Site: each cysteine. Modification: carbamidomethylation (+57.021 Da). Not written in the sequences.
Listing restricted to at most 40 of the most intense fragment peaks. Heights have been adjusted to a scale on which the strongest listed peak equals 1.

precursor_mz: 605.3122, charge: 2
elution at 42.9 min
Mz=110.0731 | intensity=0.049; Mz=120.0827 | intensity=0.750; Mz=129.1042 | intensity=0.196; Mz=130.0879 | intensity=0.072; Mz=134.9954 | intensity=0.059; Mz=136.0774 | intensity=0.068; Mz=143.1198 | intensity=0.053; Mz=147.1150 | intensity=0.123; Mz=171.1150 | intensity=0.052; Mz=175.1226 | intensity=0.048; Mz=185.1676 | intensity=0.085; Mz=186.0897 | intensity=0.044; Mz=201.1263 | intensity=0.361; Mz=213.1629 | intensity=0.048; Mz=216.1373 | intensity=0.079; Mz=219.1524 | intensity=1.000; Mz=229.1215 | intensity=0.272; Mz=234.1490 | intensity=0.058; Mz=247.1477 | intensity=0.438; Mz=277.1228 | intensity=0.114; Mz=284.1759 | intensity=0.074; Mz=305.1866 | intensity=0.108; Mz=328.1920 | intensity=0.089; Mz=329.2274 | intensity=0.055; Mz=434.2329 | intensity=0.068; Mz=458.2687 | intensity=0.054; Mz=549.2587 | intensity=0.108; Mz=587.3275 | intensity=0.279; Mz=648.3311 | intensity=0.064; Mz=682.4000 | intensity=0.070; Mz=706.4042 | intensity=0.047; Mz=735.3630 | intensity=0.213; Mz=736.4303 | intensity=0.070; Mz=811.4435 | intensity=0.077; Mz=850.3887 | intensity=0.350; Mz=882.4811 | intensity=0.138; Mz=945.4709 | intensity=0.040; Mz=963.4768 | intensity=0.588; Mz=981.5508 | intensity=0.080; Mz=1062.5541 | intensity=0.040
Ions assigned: {"y1 +K": 147.1150, "y3 +TG": 305.1866, "y4 +E": 434.2329, "y5 +D": 549.2587, "y6 +V": 648.3311, "y7 +S": 735.3630, "y8 +D": 850.3887, "y9 +I": 963.4768, "y10 +V": 1062.5541, "b2 +FV": 247.1477, "y1-H2O": 129.1042, "y1-NH3": 130.0879, "y9-H2O": 945.4709, "a2": 219.1524, "VI-CO internal": 185.1676, "VI internal": 213.1629, "imm. F": 120.0827}
Peptide call: FVIDSVDETGK (confident)
Modifications: none; Error: +14.3 ppm; Bonds covered: 9 of 10; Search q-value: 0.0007; Protein: Endoribonuclease YbeY (rnrY, A0A1D2KAJ2); Position in protein: 3-13; Taxon: Brochothrix thermosphacta; Observed mass: 1208.610 Da; Residues whose order the peaks leave open: T9-G10
Probable second peptide in the scan: DIVAEGIDIHK (2+), giving b2 229.1215, y2 284.1759, b3 328.1920, y6 682.4000, y7 811.4435, y8 882.4811, y9 981.5508

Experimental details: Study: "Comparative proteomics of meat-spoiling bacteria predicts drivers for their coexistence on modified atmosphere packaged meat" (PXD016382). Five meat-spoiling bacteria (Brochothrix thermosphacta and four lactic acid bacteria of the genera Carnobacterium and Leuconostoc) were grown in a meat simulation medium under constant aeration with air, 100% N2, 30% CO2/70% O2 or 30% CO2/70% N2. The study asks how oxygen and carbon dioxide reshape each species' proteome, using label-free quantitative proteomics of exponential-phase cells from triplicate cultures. Recorded for this sample: material: bacterial cells; medium: meat simulation medium; time: exponential growth phase. The proteins underwent trypsin digestion. Measured on Q Exactive HF-X (HCD).